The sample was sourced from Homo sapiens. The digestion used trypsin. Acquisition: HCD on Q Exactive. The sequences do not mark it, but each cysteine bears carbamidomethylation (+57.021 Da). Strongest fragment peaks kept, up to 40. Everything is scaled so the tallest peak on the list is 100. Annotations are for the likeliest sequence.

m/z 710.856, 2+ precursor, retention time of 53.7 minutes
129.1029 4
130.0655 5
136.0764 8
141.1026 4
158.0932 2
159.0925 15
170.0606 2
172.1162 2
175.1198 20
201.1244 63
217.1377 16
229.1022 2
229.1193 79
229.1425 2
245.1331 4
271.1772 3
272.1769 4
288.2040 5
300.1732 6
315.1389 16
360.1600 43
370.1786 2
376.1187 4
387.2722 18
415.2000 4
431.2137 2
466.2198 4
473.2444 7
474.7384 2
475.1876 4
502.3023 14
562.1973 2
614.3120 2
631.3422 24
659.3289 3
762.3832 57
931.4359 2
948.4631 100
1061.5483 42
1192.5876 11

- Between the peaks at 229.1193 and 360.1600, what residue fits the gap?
  Observed 131.0407, residue mass 131.0405, matched to methionine (M).

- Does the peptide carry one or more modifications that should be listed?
  No, there is none to report.

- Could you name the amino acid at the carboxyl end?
  R = arginine.

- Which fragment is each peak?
  158.0932 y1-NH3; 159.0925 Imm-W; 175.1198 y1; 201.1244 a2; 217.1377 int. LM-CO; 229.1193 b2; 245.1331 int. LM; 271.1772 y2-NH3; 272.1769 int. LW-CO; 288.2040 y2; 300.1732 int. LW; 360.1600 b3; 376.1187 int. MED; 387.2722 y3; 431.2137 int. MLW; 466.2198 y7-NH3²⁺; 473.2444 b4; 474.7384 y7²⁺; 475.1876 int. MEDV; 502.3023 y4; 562.1973 int. WMED; 614.3120 y5-NH3; 631.3422 y5; 659.3289 b5; 762.3832 y6; 931.4359 y7-NH3; 948.4631 y7; 1061.5483 y8; 1192.5876 y9

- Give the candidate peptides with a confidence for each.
  DLMLWMEDVIR, 99%

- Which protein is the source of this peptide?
  Spectrin beta chain, non-erythrocytic 1 (SPTBN1, Q01082), residues 1922 to 1932.